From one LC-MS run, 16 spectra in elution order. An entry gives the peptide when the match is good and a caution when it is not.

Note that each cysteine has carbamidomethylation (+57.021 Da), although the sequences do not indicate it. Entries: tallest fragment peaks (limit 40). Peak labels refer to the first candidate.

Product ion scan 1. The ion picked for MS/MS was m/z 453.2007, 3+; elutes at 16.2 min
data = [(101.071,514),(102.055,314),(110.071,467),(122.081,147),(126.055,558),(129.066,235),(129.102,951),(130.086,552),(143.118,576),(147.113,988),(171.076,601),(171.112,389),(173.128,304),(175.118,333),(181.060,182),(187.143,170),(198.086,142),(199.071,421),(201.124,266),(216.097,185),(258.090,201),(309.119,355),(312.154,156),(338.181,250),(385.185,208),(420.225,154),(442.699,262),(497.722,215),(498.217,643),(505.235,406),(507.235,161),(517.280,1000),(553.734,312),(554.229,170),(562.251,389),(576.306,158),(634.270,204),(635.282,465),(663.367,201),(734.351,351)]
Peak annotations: 147.113 y1 +K; 420.225 y3 +CL; 517.280 y4 +P; 385.185 y6 2+ +DH; 442.699 y7 2+ +D; 129.102 y1-H2O; 130.086 y1-NH3; 497.722 y8-H2O 2+; 498.217 y8-NH3 2+; 562.251 y9-NH3 2+; 199.071 b2-H2O; 102.055 a1; 101.071 immonium Q; 110.071 immonium H
Best candidate: ESQQDDHPCLK via the M+1 peak (99%)
Chemical formula: C54H85N17O22S
Taxon: Marchantia polymorpha
Order not shown by the fragments: E1-Q4, D6-H7, C9-L10

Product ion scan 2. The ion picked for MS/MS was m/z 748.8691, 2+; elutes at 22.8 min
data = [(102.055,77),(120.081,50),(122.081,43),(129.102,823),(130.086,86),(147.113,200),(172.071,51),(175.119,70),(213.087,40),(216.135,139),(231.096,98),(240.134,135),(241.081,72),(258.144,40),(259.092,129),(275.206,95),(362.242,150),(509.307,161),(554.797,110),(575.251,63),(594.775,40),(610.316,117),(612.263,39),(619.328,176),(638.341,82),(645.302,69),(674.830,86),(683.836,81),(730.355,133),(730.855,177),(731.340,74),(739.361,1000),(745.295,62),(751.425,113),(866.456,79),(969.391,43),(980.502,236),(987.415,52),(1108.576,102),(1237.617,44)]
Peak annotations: 147.113 y1 +K; 275.206 y2 +K; 362.242 y3 +S; 509.307 y4 +F; 638.341 y5 +E; 751.425 y6 +L; 866.456 y7 +D; 980.502 y8 +N; 1108.576 y9 +K; 554.797 y9 2+; 1237.617 y10 +E; 619.328 y10 2+; 683.836 y11 2+ +E; 259.092 b2 +EE; 745.295 b6; 987.415 b8 +LE; 129.102 y1-H2O; 130.086 y1-NH3; 610.316 y10-H2O 2+; 674.830 y11-H2O 2+; 241.081 b2-H2O; 612.263 b5-H2O; 969.391 b8-H2O; 102.055 a1; 231.096 a2; 739.361 precursor-H2O 2+; 216.135 int. SK; 240.134 int. EK-H2O; 258.144 int. EK; 120.081 immonium F
Best candidate: EEEKNDLEFSKK via the M+1 peak (99%)
Chemical formula: C64H102N16O25
Taxon: Marchantia polymorpha
Order not shown by the fragments: none

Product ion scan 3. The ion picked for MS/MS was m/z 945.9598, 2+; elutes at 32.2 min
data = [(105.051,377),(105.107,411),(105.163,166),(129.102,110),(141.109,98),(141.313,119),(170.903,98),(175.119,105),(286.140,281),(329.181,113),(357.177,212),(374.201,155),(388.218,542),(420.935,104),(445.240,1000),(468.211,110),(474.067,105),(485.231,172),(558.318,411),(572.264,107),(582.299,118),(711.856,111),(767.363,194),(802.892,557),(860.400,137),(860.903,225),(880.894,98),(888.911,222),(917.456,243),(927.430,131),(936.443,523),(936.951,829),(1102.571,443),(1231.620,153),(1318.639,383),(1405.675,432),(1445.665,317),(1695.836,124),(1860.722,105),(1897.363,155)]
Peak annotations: 388.218 y4; 445.240 y5 +G; 558.318 y6 +I; 917.456 y9 +ETE; 1102.571 y11 +GK; 1231.620 y12 +E; 1318.639 y13 +S; 1405.675 y14 +S; 767.363 y15 2+ +Q; 802.892 y16 2+ +A; 860.400 y17 2+ +D; 888.911 y18 2+ +G; 286.140 b3 +IGD; 357.177 b4 +A; 485.231 b5 +Q; 572.264 b6 +S; 1445.665 b14; 129.102 y1-H2O; 468.211 b5-NH3; 329.181 a4; 936.443 precursor-H2O 2+; 936.951 precursor-NH3 2+; 860.903 y17 2+ isotope
Best candidate: IGDAQSSEGKETEIGPGSK via the M+1 peak (99%)
Chemical formula: C77H128N22O33
Order not shown by the fragments: G9-K10, E11-E13, P16-K19

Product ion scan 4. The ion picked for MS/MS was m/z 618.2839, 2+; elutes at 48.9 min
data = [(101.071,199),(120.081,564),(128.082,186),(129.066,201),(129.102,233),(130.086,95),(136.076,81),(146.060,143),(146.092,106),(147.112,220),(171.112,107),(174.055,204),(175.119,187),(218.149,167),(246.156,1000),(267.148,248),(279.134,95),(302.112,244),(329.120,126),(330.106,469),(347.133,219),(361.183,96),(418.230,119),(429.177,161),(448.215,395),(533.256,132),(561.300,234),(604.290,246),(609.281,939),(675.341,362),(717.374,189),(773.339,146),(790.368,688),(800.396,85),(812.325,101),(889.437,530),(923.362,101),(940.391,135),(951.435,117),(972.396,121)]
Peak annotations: 175.119 y1 +R; 246.156 y2 +A; 361.183 y3 +D; 448.215 y4 +S; 561.300 y5 +L; 675.341 y6 +N; 790.368 y7 +D; 889.437 y8 +V; 347.133 b2 +QW(+31.99); 773.339 y7-NH3; 329.120 b2-H2O; 330.106 b2-NH3; 429.177 b3-NH3; 972.396 b8-H2O; 101.071 a1; 609.281 precursor-H2O 2+
Best candidate: QW(+31.99)VDNLSDAR (90%)
Chemical formula: C51H78N16O20
Order not shown by the fragments: Q1-W2

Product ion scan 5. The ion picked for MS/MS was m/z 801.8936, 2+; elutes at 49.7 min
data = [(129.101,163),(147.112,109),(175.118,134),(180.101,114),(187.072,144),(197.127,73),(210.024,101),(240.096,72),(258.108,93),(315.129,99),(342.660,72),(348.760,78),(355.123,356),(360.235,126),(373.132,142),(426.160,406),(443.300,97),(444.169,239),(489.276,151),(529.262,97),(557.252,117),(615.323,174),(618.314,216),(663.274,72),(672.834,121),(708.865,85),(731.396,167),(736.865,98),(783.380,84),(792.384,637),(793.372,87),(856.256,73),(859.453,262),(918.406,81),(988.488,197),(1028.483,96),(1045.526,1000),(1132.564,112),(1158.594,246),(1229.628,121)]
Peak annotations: 147.112 y1 +K; 360.235 y3 +GR; 489.276 y4 +E; 618.314 y5 +E; 731.396 y6 +L; 859.453 y7 +Q; 988.488 y8 +E; 1045.526 y9 +G; 1158.594 y10 +L; 1229.628 y11 +A; 615.323 y11 2+; 672.834 y12 2+ +D; 736.865 y14 2+ +GA; 187.072 b2 +EG; 258.108 b3 +A; 373.132 b4 +D; 444.169 b5 +A; 557.252 b6 +L; 129.101 y1-H2O; 1028.483 y9-NH3; 240.096 b3-H2O; 355.123 b4-H2O; 426.160 b5-H2O; 792.384 precursor-H2O 2+; 315.129 int. GEQ
Best candidate: EGADALGEQLEEGRK via the M+1 peak (99%)
Chemical formula: C65H108N20O27
Taxon: Marchantia polymorpha
Order not shown by the fragments: G13-R14

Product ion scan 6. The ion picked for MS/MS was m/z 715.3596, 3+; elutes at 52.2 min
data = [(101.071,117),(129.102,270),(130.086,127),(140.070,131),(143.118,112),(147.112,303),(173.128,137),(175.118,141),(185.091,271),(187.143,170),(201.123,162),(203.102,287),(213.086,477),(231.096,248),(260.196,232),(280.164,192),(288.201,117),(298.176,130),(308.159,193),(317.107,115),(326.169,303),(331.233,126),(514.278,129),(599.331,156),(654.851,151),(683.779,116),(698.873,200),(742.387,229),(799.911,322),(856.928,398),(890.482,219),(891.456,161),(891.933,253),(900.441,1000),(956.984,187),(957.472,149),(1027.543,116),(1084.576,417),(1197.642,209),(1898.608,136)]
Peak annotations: 147.112 y1 +K; 260.196 y2 +L; 331.233 y3 +A; 890.482 y9; 1027.543 y10 +H; 514.278 y10 2+; 1084.576 y11 +G; 1197.642 y12 +I; 599.331 y12 2+; 698.873 y14 2+ +AQ; 742.387 y15 2+ +S; 799.911 y16 2+ +D; 856.928 y17 2+ +N; 900.441 y18 2+ +S; 956.984 y19 2+ +I; 231.096 b2 +ET; 129.102 y1-H2O; 130.086 y1-NH3; 654.851 y13-NH3 2+; 891.933 y18-NH3 2+; 213.086 b2-H2O; 326.169 b3-H2O; 203.102 a2; 173.128 int. IS-CO; 201.123 int. IS; 317.107 int. SND; 101.071 immonium Q
Best candidate: ETISNDSAQIGHSSGQVTALK via the M+1 peak (99%)
Chemical formula: C88H147N27O35
Order not shown by the fragments: E1-T2, A8-Q9, S13-T18

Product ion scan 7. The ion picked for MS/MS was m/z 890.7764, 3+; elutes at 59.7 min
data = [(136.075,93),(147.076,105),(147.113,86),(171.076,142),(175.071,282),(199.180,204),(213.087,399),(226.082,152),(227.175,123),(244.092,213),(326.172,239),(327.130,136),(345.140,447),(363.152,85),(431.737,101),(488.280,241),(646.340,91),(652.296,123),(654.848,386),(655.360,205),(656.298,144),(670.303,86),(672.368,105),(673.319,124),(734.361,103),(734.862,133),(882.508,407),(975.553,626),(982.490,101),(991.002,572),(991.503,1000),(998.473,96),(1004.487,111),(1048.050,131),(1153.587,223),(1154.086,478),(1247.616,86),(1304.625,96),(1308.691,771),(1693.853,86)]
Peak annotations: 147.113 y1 +K; 672.368 y6; 882.508 y8 +PI; 1308.691 y12; 654.848 y12 2+; 991.002 y19 2+; 1153.587 y22 2+ +PDI; 1247.616 y24 2+ +ST; 175.071 b2 +SS; 363.152 b4 +ST; 646.340 y12-NH3 2+; 982.490 y19-NH3 2+; 244.092 b3-H2O; 345.140 b4-H2O; 670.303 b7-H2O; 147.076 a2; 213.087 int. PD; 326.172 int. PDI; 991.503 y19 2+ isotope; 1154.086 y22 2+ isotope
Best candidate: SSSTPDIPSSNSTVPNSQPISHSTLK via the M+2 peak (90%)
Chemical formula: C111H182N32O44
Taxon: Marchantia polymorpha
Order not shown by the fragments: S3-T4, P5-I7, P8-V14, P15-Q18, P19-I20, S21-L25

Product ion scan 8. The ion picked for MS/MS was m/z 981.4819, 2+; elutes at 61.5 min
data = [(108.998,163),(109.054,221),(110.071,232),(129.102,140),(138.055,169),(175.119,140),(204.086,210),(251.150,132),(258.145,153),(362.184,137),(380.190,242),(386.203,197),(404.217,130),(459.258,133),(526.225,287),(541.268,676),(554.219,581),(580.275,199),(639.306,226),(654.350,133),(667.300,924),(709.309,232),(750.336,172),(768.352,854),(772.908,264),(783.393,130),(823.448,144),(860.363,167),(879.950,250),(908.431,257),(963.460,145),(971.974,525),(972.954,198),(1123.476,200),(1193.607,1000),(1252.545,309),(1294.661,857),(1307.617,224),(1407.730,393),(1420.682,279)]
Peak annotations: 404.217 y3 +EQK; 541.268 y4 +H; 654.350 y5 +I; 1193.607 y10; 1294.661 y11 +T; 1407.730 y12 +L; 772.908 y13 2+ +H; 879.950 y15 2+ +VD; 554.219 b5; 667.300 b6 +L; 768.352 b7 +T; 1123.476 b10 +PEE; 1307.617 b12 +LA; 1420.682 b13 +I; 129.102 y1-H2O; 258.145 y2-NH3; 386.203 y3-H2O; 639.306 y11-NH3 2+; 750.336 b7-H2O; 526.225 a5; 971.974 precursor-H2O 2+; 251.150 int. HL; 380.190 int. IHE; 110.071 immonium H
Best candidate: SDVDHLTPEELAIHEQK via the M+1 peak (99%)
Chemical formula: C84H133N23O31
Order not shown by the fragments: S1-D2, V3-D4, P8-E10, L11-A12, E15-K17

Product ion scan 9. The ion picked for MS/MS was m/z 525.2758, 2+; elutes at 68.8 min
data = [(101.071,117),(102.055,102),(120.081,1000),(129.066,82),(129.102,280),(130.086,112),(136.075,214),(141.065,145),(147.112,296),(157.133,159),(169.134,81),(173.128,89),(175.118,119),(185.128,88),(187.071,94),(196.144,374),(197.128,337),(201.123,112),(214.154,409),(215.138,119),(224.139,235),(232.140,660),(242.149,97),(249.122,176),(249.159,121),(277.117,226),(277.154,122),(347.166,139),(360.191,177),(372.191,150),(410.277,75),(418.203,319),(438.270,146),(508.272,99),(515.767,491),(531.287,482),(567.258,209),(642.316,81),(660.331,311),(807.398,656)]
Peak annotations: 175.118 y1 +R; 232.140 y2 +G; 347.166 y3 +D; 418.203 y4 +A; 531.287 y5 +L; 660.331 y6 +E; 807.398 y7 +F; 242.149 b2 +QL; 642.316 y6-H2O; 224.139 b2-H2O; 372.191 b3-NH3; 101.071 a1; 214.154 a2; 515.767 precursor-H2O 2+; 157.133 int. LA-CO; 185.128 int. LA; 187.071 int. AD; 249.122 int. FE-CO; 277.117 int. FE; 102.055 immonium E; 120.081 immonium F
Best candidate: QLFELADGR via the M+1 peak (99%)
Chemical formula: C46H73N13O15
Order not shown by the fragments: Q1-L2

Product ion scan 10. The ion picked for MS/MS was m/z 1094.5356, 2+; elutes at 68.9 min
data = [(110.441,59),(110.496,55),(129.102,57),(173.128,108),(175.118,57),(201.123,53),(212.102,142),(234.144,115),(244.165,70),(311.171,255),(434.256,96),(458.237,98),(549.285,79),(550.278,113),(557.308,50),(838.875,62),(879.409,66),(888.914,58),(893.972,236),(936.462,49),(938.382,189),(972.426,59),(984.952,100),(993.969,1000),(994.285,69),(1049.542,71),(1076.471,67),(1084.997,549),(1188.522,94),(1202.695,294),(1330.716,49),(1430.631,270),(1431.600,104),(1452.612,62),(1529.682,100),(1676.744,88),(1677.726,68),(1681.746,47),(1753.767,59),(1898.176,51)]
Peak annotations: 234.144 y2 +SK; 434.256 y4 +TV; 549.285 y5 +D; 938.382 y9; 1188.522 y11 +HI; 1430.631 y14 +GGQ; 1529.682 y15 +V; 1676.744 y16 +F; 838.875 y16 2+; 993.969 y19 2+ +PNV; 201.123 b2 +TV; 1753.767 b17; 129.102 y1-H2O; 879.409 y17-H2O 2+; 984.952 y19-H2O 2+; 173.128 a2; 1084.997 precursor-H2O 2+; 212.102 int. PN; 311.171 int. VPN; 458.237 int. PNVF; 557.308 int. PNVFV
Best candidate: TVPNVFVGGQHIGGCDDTVSK via the M+1 peak (90%)
Chemical formula: C93H147N27O32S
Taxon: Marchantia polymorpha
Order not shown by the fragments: T1-V2, P3-V5, G8-Q10, H11-I12, G13-D16, T18-V19, S20-K21

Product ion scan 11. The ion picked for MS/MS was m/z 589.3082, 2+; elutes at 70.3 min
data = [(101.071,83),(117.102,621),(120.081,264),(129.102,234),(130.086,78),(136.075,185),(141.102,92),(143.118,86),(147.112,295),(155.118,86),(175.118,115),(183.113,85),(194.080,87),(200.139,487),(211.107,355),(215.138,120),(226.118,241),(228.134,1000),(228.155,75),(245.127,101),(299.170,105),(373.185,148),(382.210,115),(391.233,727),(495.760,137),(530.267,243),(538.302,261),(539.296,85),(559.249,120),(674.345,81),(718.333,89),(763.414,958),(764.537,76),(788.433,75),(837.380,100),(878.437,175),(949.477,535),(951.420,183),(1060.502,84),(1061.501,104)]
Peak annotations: 147.112 y1 +K; 391.233 y3 +PF; 538.302 y4 +F; 763.414 y6 +PQ; 382.210 y6 2+; 878.437 y7 +D; 949.477 y8 +A; 228.134 b2 +VQ; 299.170 b3 +A; 129.102 y1-H2O; 130.086 y1-NH3; 1060.502 y9-NH3; 530.267 y9-H2O 2+; 211.107 b2-NH3; 200.139 a2; 226.118 int. PQ; 245.127 int. FP; 373.185 int. PQF; 101.071 immonium Q; 120.081 immonium F; 1061.501 y9-NH3 isotope
Best candidate: VQADPQFPFK via the M+1 peak (99%)
Chemical formula: C56H81N13O15
Taxon: Marchantia polymorpha
Order not shown by the fragments: V1-Q2, P5-Q6, P8-F9

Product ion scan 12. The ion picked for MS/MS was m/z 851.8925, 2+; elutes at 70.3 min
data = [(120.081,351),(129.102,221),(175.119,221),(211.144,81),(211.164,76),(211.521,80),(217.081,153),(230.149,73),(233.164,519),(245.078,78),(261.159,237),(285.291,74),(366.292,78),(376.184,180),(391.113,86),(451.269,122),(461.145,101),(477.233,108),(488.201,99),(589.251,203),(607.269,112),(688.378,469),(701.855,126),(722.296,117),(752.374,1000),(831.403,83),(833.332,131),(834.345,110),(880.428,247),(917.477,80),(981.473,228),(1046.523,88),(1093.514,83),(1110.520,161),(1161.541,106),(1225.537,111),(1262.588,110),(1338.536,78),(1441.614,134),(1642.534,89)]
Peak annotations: 175.119 y1 +R; 451.269 y3 +IY; 752.374 y6 +PGM(+15.99); 880.428 y7 +Q; 981.473 y8 +T; 1110.520 y9 +E; 1225.537 y10 +D; 1441.614 y12 +DT; 261.159 b2 +LF; 376.184 b3 +D; 477.233 b4 +T; 688.378 y6-CH4SO; 917.477 y8-CH4SO; 1046.523 y9-CH4SO; 1093.514 y9-NH3; 1161.541 y10-CH4SO; 1262.588 y11-CH4SO; 233.164 a2; 217.081 int. DT; 245.078 int. DE; 120.081 immonium F
Best candidate: LFDTDETQPGM(+15.99)IYR via the M+1 peak (70%); else LFDTDETQP(+15.99)GMIYR via the M+1 peak (25%)
The doubt is over which residue is modified.
Taxon: Marchantia polymorpha

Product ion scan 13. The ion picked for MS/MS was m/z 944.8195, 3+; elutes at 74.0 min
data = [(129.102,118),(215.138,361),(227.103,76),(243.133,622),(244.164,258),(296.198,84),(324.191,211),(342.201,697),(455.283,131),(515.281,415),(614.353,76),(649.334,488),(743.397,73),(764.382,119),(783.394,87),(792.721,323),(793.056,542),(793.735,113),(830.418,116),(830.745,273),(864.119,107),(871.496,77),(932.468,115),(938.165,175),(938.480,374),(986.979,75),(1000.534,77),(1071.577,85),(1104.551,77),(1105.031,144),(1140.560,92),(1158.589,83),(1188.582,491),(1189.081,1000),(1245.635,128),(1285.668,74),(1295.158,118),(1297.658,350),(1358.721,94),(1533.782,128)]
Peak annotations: 244.164 y2 +PK; 515.281 y5 +PSS; 614.353 y6 +V; 743.397 y7 +E; 871.496 y8 +K; 1000.534 y9 +E; 1071.577 y10 +A; 1297.658 y12 +PE; 649.334 y12 2+; 764.382 y14 2+ +TE; 1104.551 y20 2+; 1188.582 y22 2+ +PA; 830.418 y23 3+ +L; 243.133 b2 +EI; 342.201 b3 +V; 455.283 b4 +L; 1533.782 b14; 1158.589 b21 2+; 129.102 y1-H2O; 324.191 b3-H2O; 1285.668 b12-H2O; 215.138 a2; 938.480 precursor-NH3 3+; 227.103 int. EP; 1189.081 y22 2+ isotope
Best candidate: EIVLPAHVEESVTEPEAEKEVPSSPK via the M+2 peak (99%)
Chemical formula: C124H200N30O45
Taxon: Marchantia polymorpha
Order not shown by the fragments: E1-I2, P5-A6, H7-V12, T13-E14, P15-E16, P22-S24, P25-K26

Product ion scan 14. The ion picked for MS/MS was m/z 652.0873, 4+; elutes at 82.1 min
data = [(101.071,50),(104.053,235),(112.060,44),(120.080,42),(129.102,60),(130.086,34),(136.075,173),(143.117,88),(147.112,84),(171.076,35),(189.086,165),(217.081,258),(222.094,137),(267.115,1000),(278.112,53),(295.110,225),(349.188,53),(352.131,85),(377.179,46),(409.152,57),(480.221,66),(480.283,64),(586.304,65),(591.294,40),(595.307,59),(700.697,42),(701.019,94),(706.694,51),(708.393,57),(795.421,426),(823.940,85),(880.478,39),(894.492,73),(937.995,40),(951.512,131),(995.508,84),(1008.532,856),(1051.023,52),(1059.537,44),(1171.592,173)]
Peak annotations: 147.112 y1 +K; 795.421 y14 2+; 823.940 y15 2+ +G; 880.478 y16 2+ +L; 937.995 y17 2+ +D; 995.508 y18 2+ +D; 1059.537 y19 2+ +Q; 706.694 y19 3+; 217.081 b2 +SE; 129.102 y1-H2O; 130.086 y1-NH3; 189.086 a2; 101.071 immonium Q; 104.053 immonium M
Best candidate: SEVGIQDDLGADKLTMQALDKVEK via the M+2 peak (90%)
Chemical formula: C110H187N29O41S
Order not shown by the fragments: S1-E2, V3-I5, A11-E23

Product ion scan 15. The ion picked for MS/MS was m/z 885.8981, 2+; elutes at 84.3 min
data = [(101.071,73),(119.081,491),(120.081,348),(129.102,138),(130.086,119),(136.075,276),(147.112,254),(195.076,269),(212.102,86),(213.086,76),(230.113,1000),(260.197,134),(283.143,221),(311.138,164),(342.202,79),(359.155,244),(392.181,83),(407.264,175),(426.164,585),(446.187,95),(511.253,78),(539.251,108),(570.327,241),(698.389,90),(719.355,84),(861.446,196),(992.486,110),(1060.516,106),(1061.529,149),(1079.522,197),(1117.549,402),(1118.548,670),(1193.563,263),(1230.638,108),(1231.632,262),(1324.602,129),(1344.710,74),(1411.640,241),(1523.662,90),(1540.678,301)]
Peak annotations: 147.112 y1 +K; 260.197 y2 +I; 407.264 y3 +F; 570.327 y4 +Y; 698.389 y5 +Q; 861.446 y6 +Y; 992.486 y7 +M; 1079.522 y8 +S; 1193.563 y9 +N; 1324.602 y10 +M; 1411.640 y11 +S; 1540.678 y12 +E; 230.113 b2 +TQ; 359.155 b3 +E; 446.187 b4 +S; 129.102 y1-H2O; 130.086 y1-NH3; 1523.662 y12-NH3; 212.102 b2-H2O; 213.086 b2-NH3; 283.143 int. YF-CO; 311.138 int. YF; 101.071 immonium Q; 120.081 immonium F; 136.075 immonium Y
Best candidate: TQESMNSMYQYFIK via the M+1 peak (99%)
Chemical formula: C78H116N18O25S2
Taxon: Marchantia polymorpha
Order not shown by the fragments: T1-Q2

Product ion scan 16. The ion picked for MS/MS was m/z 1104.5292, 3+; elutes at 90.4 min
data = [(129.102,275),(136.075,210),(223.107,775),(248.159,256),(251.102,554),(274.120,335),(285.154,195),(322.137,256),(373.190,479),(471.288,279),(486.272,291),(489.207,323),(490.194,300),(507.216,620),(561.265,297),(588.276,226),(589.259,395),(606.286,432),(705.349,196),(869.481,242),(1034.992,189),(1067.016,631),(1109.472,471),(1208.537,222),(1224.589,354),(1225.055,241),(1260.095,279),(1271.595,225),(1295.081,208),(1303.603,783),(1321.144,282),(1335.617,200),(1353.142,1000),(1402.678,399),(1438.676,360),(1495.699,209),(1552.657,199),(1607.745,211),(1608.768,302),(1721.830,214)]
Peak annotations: 248.159 y2 +TK; 1109.472 y9; 1208.537 y10 +V; 1552.657 y13 +DQT; 1067.016 y18 2+; 1260.095 y22 2+; 1303.603 y23 2+ +S; 1353.142 y24 2+ +V; 1402.678 y25 2+ +V; 251.102 b2 +SY; 322.137 b3 +A; 507.216 b5 +NA; 606.286 b6 +V; 705.349 b7 +V; 129.102 y1-H2O; 1295.081 y23-NH3 2+; 1321.144 y24-CH4SO 2+; 489.207 b5-H2O; 490.194 b5-NH3; 588.276 b6-H2O; 589.259 b6-NH3; 223.107 a2; 285.154 int. NAV; 136.075 immonium Y
Best candidate: SYANAVVSAAEDPEKLLDQTVNEM(+15.99)NEDLTK via the M+1 peak (90%)
Chemical formula: C139H224N36O55S
Order not shown by the fragments: S1-Y2, N4-A5, A9-D12, P13-L17, D18-T20, N22-L28, T29-K30

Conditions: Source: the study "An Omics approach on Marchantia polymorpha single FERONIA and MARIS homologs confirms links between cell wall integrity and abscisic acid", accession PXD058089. The sample material stems from Marchantia polymorpha. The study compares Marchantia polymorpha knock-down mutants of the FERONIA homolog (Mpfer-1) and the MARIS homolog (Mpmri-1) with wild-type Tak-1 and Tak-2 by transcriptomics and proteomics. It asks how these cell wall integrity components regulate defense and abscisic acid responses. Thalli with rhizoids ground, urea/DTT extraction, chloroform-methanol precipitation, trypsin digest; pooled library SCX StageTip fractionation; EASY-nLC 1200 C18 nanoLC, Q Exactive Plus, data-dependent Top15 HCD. Sample details: run type: fraction series; material: thallus with rhizoids; pooled conditions: Tak-1, Tak-2, Mpfer-1, Mpmri-1; extract: strong cation exchange fractionation; fraction: SCX fraction 6. The protease used was trypsin. MS/MS on Q Exactive Plus, fragmentation by HCD.